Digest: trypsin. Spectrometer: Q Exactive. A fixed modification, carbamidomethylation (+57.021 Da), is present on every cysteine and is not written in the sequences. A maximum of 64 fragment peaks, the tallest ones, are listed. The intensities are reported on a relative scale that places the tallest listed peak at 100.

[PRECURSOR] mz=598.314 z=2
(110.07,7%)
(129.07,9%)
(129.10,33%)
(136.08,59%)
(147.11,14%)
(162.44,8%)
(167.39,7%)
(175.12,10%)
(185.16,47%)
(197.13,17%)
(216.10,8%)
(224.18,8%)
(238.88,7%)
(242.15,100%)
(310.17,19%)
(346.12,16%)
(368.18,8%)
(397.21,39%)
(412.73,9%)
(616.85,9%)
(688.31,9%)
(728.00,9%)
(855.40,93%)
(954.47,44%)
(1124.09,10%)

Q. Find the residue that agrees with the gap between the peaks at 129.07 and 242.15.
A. Observed 113.08, residue mass 113.08, matched to leucine or isoleucine (L/I).

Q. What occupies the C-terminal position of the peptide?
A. Lysine, K.

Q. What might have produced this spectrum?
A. GALVSEELSYK, 0.99

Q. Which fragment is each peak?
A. 147.11 -> y1+, 310.17 -> y2+, 397.21 -> y3+, 855.40 -> y7+, 954.47 -> y8+, 129.07 -> b2+, 242.15 -> b3+, 129.10 -> y1-H2O+, 346.12 -> internal SEE, 136.08 -> imm. Y